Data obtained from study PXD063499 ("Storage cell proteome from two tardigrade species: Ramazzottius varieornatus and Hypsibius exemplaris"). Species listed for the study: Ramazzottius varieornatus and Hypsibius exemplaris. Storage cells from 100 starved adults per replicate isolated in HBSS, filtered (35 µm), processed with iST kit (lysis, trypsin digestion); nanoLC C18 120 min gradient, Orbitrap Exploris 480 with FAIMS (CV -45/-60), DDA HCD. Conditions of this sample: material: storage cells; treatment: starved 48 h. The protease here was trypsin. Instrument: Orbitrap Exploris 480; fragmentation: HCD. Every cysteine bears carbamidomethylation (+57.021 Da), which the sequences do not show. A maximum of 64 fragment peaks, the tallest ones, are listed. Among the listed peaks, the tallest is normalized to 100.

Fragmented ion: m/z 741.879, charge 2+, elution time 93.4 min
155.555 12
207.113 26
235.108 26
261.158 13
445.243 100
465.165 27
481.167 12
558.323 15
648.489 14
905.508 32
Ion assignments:
y2 +NK 261.16
y4 +PS 445.24
y5 +I 558.32
y8 +TVF 905.51
b2 +YA 235.11
b4 +DD 465.17
a2 207.11
ID: YADDITVFIPSNK (confidence 0.99)
Chemical formula: C68H103N15O22; Cleavages seen: 6 of 12; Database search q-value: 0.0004; Taxon: Hypsibius exemplaris; Precursor neutral mass: 1481.743 Da